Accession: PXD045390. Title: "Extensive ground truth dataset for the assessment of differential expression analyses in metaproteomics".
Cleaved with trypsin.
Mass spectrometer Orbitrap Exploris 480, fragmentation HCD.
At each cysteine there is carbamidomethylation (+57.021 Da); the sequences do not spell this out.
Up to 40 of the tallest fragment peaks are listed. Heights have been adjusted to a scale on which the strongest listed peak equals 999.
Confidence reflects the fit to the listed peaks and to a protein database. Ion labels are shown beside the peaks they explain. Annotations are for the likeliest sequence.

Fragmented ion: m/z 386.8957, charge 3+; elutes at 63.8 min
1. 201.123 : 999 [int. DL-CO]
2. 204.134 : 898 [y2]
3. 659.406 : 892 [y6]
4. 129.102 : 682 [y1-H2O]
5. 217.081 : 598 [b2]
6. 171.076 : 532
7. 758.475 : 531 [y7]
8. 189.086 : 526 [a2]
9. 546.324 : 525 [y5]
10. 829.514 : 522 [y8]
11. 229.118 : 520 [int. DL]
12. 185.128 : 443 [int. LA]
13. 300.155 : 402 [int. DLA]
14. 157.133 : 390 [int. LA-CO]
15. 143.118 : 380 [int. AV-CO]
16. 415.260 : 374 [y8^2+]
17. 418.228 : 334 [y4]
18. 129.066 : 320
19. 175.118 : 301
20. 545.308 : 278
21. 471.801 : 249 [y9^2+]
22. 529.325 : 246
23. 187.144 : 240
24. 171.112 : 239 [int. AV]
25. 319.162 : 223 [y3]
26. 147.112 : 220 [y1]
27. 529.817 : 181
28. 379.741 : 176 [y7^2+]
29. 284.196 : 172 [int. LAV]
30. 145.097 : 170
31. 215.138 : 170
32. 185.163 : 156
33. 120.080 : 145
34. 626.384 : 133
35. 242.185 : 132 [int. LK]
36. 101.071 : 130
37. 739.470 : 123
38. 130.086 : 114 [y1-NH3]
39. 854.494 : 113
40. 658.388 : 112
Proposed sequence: TDLAVLKVDGK
Match probability: 99%
Next best: none close
Modifications: none
Calculated mass: 1157.6656 Da
Intensity explained: 76%
Backbone bonds with an ion: 9 of 10
Measured neutral mass: 1157.665 Da